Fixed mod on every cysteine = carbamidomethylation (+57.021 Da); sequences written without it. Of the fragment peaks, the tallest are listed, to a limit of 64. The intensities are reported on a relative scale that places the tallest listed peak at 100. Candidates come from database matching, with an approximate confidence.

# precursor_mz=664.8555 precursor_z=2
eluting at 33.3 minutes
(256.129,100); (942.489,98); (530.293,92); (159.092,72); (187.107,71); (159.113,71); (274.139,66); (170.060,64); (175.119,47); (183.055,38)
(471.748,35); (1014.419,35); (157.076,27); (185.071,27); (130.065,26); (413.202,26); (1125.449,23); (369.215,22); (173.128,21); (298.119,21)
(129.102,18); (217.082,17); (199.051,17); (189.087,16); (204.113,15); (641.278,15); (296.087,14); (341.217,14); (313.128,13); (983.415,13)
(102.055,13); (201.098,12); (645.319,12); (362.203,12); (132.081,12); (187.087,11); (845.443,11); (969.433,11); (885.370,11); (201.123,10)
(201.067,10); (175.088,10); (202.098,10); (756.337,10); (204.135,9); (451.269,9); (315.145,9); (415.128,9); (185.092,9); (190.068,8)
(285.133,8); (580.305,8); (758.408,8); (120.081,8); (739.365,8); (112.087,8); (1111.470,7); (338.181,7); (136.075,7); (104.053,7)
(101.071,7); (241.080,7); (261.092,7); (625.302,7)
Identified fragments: none
Leading candidate: no peptide assigned
Precursor neutral mass: 1327.696 Da

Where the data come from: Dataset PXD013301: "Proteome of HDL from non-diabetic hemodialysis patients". Sample origin: Homo sapiens. The sample: material: HDL from plasma; clinical group: hemodialysis, non-diabetic. Protease: trypsin. Measured on Q Exactive.